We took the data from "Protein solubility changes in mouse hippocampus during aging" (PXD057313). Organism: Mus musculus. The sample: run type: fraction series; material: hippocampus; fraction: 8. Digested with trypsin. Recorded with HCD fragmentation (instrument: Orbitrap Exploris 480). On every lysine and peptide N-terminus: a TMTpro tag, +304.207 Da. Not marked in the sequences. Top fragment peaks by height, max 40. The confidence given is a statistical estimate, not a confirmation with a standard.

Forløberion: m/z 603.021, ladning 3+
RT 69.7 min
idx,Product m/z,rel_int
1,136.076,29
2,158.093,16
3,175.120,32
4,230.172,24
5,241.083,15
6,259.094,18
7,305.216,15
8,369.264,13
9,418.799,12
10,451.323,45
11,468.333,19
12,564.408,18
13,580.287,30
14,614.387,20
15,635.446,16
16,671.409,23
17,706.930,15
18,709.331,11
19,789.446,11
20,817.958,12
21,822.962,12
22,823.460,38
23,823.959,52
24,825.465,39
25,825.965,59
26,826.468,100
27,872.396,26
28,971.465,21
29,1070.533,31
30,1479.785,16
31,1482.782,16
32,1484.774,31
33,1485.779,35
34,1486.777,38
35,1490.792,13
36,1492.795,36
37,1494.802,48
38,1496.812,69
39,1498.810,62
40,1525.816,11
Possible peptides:
  KVVYENAYGR (prob. 99%)
Modifications: only the fixed ones
Molecular formula: C70[13C]14H133N17[15N]4O22
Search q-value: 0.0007
Protein match: Thioredoxin reductase 1, cytoplasmic (Txnrd1, Q9JMH6)
Order not shown by the fragments: Y8-G9
Fragment ions:
ion	m/z
y1	175.12
y9	1070.53
y5	580.29
imm Y	136.08
y7	872.40
b6++	671.41
y8	971.47
b5++	614.39
b3++	468.33
y1-NH3	158.09
intact tag	305.22
b7++	706.93
b1++	369.26
b2++	418.80
y6	709.33